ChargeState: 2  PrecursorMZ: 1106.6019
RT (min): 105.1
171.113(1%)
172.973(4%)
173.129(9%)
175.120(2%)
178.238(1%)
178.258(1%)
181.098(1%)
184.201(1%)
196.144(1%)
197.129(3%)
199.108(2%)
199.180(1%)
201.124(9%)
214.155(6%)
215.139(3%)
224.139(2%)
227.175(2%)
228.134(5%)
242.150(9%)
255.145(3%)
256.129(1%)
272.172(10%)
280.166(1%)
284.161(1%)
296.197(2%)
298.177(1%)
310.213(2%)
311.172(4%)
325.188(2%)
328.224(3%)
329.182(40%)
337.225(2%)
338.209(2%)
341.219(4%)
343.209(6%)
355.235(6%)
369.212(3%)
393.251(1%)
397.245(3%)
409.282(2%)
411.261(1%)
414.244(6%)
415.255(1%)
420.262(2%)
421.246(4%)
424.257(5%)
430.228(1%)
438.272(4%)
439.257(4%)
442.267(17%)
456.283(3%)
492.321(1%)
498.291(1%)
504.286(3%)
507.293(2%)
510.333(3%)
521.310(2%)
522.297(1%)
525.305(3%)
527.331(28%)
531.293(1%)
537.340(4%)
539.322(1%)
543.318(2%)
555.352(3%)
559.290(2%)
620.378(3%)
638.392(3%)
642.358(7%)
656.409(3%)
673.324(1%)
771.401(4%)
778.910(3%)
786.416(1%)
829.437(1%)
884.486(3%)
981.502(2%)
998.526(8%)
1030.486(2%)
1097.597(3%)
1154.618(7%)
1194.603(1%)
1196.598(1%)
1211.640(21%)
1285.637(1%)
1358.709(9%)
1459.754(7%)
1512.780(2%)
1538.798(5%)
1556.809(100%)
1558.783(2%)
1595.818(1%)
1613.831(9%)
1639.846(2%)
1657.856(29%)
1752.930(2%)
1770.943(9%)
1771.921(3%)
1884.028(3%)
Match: TVQLLTPTFGGVNLEDIAAPR
Reliability: 0.99
Modified residues: none; Monoisotopic mass: 2211.1899 Da; Precursor error: -0.3 ppm; Bonds covered: 19 of 20; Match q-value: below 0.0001; Measured neutral mass: 2211.189 Da
Ion assignments: 171.113 [int. TP-28], 173.129 [a2], 175.120 [y1], 181.098 [int. TP-18], 197.129 [int. LT-18], 199.108 [int. TP], 199.180 [int. LL-28], 201.124 [b2], 214.155 [int. QL-28], 215.139 [int. LT], 227.175 [int. LL], 228.134 [int. VQ], 242.150 [int. QL], 255.145 [y2-17], 272.172 [y2], 310.213 [int. LLT-18], 311.172 [b3-18], 328.224 [int. LLT], 329.182 [b3], 341.219 [int. VQL], 343.209 [y3], 355.235 [int. QLL], 414.244 [y4], 424.257 [b4-18], 442.267 [b4], 456.283 [int. QLLT], 527.331 [y5], 537.340 [b5-18], 555.352 [b5], 559.290 [int. PTFGGV], 638.392 [b6-18], 642.358 [y6], 771.401 [y7], 778.910 [y15^2], 829.437 [y16^2], 884.486 [y8], 981.502 [y9-17], 998.526 [y9], 1097.597 [y10], 1154.618 [y11], 1194.603 [y12-17], 1211.640 [y12], 1358.709 [y13], 1459.754 [y14], 1538.798 [y15-18], 1556.809 [y15], 1639.846 [y16-18], 1657.856 [y16], 1752.930 [y17-18], 1770.943 [y17], 1884.028 [y18]

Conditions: The biological source of the sample is Moorella thermoacetica ATCC 39073. Sample details: strain: ATCC 39073. Enzyme: trypsin. Peptides were fragmented with HCD and the spectra were recorded on Orbitrap Fusion Lumos.